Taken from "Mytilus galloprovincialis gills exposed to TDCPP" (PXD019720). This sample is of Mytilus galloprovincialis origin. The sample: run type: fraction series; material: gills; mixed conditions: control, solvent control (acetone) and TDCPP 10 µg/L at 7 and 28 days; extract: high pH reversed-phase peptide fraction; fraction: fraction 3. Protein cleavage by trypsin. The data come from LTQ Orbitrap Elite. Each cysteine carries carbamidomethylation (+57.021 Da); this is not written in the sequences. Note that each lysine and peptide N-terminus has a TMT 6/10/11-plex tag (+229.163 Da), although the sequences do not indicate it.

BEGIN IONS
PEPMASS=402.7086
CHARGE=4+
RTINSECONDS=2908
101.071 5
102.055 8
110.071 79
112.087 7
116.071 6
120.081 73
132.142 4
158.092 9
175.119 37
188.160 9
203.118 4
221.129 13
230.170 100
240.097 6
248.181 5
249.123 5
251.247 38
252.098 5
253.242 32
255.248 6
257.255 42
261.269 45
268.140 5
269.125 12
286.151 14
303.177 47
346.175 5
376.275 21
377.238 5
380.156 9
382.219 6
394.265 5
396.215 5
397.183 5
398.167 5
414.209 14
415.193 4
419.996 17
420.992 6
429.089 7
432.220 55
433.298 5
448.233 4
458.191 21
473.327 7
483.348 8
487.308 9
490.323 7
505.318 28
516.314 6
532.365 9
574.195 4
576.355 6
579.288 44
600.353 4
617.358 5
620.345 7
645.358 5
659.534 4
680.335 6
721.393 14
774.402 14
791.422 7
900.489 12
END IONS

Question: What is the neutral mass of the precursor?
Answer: 1606.805 Da, found by subtracting 1.00728 from the m/z and multiplying the difference by 4.

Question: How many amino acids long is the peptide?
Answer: It contains 10 residues.

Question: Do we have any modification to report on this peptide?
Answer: No reportable modification.

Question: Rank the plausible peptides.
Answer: FREEHTFEQR (very strong, 99%)

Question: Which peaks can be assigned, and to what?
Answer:
  175.119 y1
  303.177 y2
  432.220 y3
  579.288 y4
  680.335 y5
  377.238 b1
  791.422 b4
  396.215 b4++
  158.092 y1-NH3
  286.151 y2-NH3
  414.209 y3-H2O
  415.193 y3-NH3
  516.314 b2-NH3
  645.358 b3-NH3
  774.402 b4-NH3
  221.129 internal TF-CO
  249.123 internal TF
  101.071 imm. Q
  102.055 imm. E
  110.071 imm. H
  112.087 imm. R-NH3
  120.081 imm. F
  230.170 tag ion

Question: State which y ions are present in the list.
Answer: y1, y2, y3, y4 and y5.

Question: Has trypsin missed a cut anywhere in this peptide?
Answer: 1; cleavage was missed after R2.

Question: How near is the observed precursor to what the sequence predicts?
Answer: By calculation the m/z is 402.7086, which means an error of -0.1 ppm.

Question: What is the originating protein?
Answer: GABA(A) receptor-associated protein (MGAL_10B045877, A0A8B6FYT9), residues 5 to 14.